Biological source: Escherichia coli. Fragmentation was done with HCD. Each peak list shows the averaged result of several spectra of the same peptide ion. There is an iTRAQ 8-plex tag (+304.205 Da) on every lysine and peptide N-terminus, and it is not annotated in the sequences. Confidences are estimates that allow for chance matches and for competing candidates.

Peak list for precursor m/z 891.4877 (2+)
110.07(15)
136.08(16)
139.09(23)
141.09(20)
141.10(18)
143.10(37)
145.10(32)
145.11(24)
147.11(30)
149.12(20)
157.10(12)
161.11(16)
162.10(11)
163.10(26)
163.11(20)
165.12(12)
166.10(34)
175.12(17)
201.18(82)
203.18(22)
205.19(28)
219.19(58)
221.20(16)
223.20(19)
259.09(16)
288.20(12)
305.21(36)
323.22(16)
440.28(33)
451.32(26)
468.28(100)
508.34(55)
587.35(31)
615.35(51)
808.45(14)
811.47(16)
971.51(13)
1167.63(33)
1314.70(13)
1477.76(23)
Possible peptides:
- YFPVYANDGK	99%
Modifications: only the fixed ones | Monoisotopic mass: 1780.9609 Da | Protein: Glycine--tRNA ligase beta subunit (glyS, P00961) | Location: 287-296 | Taxon: Escherichia coli
Labelled peaks: 136.08 is imm. Y | 305.21 is tag ion | 440.28 is a1 | 451.32 is y1 | 468.28 is b1 | 508.34 is y2 | 587.35 is a2 | 615.35 is b2 | 808.45 is y5 | 811.47 is b4 | 971.51 is y6 | 1167.63 is y8 | 1314.70 is y9